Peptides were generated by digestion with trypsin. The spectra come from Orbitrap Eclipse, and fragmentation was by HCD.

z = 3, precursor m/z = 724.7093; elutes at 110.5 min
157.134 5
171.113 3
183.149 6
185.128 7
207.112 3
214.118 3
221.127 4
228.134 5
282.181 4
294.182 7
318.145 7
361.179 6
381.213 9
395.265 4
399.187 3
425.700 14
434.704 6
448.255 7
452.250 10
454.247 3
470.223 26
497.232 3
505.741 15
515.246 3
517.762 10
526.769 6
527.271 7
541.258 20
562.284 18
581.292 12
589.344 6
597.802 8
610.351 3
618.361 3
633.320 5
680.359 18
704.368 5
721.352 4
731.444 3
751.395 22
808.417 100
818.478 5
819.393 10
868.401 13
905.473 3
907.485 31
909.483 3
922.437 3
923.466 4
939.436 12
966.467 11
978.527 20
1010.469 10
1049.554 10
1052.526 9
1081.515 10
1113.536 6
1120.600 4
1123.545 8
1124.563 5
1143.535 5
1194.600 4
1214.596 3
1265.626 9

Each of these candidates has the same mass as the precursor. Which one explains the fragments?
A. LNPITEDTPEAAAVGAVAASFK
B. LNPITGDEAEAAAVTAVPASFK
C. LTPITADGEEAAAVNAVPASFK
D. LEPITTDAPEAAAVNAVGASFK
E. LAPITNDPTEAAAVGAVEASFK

The answer is LAPITNDPTEAAAVGAVEASFK, option E. How many b and y ions match? 4 for A, 4 for B, 3 for C, 3 for D and 20 for E.

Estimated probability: 0.99
Ion assignments: 157.134 is a2; 171.113 is int AV; 185.128 is b2; 214.118 is int AAA; 228.134 is int AVG; 282.181 is b3; 294.182 is y2; 381.213 is y3; 395.265 is b4; 399.187 is int PTEA; 452.250 is y4; 454.247 is y9^2+; 470.223 is int PTEAA; 541.258 is int PITND; 581.292 is y5; 610.351 is b6; 680.359 is y6; 751.395 is y7; 808.417 is y8; 905.473 is b9-H2O; 907.485 is y9; 978.527 is y10; 1049.554 is y11; 1052.526 is b10; 1120.600 is y12; 1123.545 is b11; 1194.600 is b12; 1265.626 is b13